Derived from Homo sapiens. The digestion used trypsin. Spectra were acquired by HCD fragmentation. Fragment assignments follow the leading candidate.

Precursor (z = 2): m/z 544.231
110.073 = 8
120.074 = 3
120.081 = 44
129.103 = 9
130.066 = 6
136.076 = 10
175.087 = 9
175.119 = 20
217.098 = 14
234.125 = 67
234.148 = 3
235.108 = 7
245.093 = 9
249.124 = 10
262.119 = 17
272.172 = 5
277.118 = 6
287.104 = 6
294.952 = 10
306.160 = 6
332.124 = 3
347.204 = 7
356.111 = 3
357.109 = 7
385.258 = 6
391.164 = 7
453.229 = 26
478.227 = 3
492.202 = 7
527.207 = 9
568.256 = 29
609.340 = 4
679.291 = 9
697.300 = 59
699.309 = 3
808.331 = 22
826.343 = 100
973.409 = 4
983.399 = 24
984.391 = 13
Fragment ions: y6 at 826.343, a2 at 234.125, y5 at 697.300, immonium F at 120.081, y4 at 568.256, y3 at 453.229, y6-H2O at 808.331, y1 at 175.119, b2 at 262.119, FE-CO internal at 249.124, b2-NH3 at 245.093, y5-H2O at 679.291, b3 at 391.164, y2 at 306.160, FE internal at 277.118, y7 at 973.409
Proposed peptides:
- NFEEDFMR - 0.99
Bonds covered: 7 of 7
Source protein: Testis-expressed protein 9 (TEX9, Q8N6V9)
Protein positions: 231-238
Species: Homo sapiens
Neutral mass: 1086.447 Da
Residues whose order the peaks leave open: none